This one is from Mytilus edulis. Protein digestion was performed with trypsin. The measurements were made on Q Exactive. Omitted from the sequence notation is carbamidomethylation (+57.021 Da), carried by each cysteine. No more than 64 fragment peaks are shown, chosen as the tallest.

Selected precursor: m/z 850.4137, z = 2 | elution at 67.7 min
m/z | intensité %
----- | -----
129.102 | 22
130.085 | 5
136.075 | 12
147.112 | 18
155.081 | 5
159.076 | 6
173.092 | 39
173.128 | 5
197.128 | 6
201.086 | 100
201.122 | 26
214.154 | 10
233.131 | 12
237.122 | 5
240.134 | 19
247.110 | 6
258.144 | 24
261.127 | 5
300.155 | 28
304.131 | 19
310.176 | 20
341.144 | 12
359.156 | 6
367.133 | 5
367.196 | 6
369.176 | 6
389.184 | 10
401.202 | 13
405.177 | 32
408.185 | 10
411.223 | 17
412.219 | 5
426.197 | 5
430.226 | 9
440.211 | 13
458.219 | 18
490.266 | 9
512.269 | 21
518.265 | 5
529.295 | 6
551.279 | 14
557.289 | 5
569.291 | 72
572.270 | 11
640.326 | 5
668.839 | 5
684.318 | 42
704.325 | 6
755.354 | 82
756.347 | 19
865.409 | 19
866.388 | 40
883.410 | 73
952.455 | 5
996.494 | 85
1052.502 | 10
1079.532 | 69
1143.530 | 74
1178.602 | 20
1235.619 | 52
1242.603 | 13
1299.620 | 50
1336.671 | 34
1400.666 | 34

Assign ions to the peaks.
y1 +K (147.112) | y2 +Y (310.176) | y3 +T (411.223) | y4 +T (512.269) | y5 +G (569.291) | y6 +D (684.318) | y10 (1143.530) | y10²⁺ (572.270) | y11 +V (1242.603) | y12 +G (1299.620) | y13 +T (1400.666) | b2 +AE (201.086) | b3 +V (300.155) | b4 +T (401.202) | b5 +G (458.219) | b6 +V (557.289) | y1-H2O (129.102) | y1-NH3 (130.085) | y5-H2O (551.279) | b5-H2O (440.211) | a2 (173.092) | a5 (430.226) | a6 (529.295) | internal TG (159.076) | internal VT-CO (173.128) | internal VT (201.122) | internal VTG-H2O (240.134) | internal VTG (258.144) | internal TGVM (389.184) | imm(Y) (136.075)

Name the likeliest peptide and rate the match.
AEVTGVMIQSDGTTYK
Conf.: almost certain, 99%

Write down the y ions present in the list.
y1, y2, y3, y4, y5, y6, y10, y11, y12 and y13.

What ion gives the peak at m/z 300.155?
The peak at m/z 300.155 is the ion b3, which here means the first 3 residues (AEV), charge 1+.

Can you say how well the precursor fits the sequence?
The error is -0.4 ppm relative to the theoretical m/z of 850.4140.

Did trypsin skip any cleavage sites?
It has none.